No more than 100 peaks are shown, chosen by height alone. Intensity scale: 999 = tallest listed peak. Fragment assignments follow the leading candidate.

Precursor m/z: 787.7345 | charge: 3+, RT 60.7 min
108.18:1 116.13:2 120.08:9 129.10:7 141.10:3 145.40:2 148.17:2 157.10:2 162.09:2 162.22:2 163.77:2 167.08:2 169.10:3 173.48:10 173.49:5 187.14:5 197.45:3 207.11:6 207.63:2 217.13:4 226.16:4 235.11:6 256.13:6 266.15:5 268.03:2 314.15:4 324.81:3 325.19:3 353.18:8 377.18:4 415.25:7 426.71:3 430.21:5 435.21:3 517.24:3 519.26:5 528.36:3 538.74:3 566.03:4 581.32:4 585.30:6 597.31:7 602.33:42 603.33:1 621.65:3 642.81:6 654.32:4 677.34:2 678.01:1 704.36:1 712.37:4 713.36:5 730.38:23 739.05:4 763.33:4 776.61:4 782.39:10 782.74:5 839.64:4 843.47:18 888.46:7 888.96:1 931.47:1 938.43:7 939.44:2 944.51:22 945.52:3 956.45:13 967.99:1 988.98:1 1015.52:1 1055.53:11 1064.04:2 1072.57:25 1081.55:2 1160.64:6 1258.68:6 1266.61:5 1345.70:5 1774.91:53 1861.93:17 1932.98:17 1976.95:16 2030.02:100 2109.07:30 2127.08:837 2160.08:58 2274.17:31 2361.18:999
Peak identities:
120.08,immonium F
141.10,PA-CO internal
169.10,PA internal
207.11,a2
226.16,PK internal
235.11,b2
256.13,PAS internal
266.15,PPA internal
314.15,b3-H2O
353.18,SPPA internal
377.18,y3
430.21,PFGQ internal
517.24,PFGQS internal
585.30,y5-NH3
602.33,y5
603.33,y5 isotope
677.34,y19 3+
712.37,y6-H2O
713.36,y6-NH3
730.38,y6
843.47,y7
931.47,y17 2+
944.51,y8
945.52,y8 isotope
1015.52,y19 2+
1064.04,y20 2+
1072.57,y9
1258.68,y11
1345.70,y12
1774.91,y16
1861.93,y17
1932.98,y18
2030.02,y19
2109.07,y20-H2O
2127.08,y20
2361.18,prec
Candidate: FSPPASPFGQSSVQTIQPKRDS
Reliability: fairly high
PTMs: none | Formula: C104H161N29O34 | Mass error: +2.4 ppm | Bonds covered: 13 of 21 | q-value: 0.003 | Taxon: Homo sapiens | Precursor neutral mass: 2360.182 Da

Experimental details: Species of origin: Homo sapiens. Recorded for this sample: run type: fraction series; strain: SK-N-MC expressing HLA-A*02:01; material: cells; health: Ewing sarcoma; treatment: untreated; extract: HLA class I peptides (bb7.2 immunoprecipitation); fraction: 10. The peptides were measured without protease digestion. Spectrometer: Orbitrap Fusion.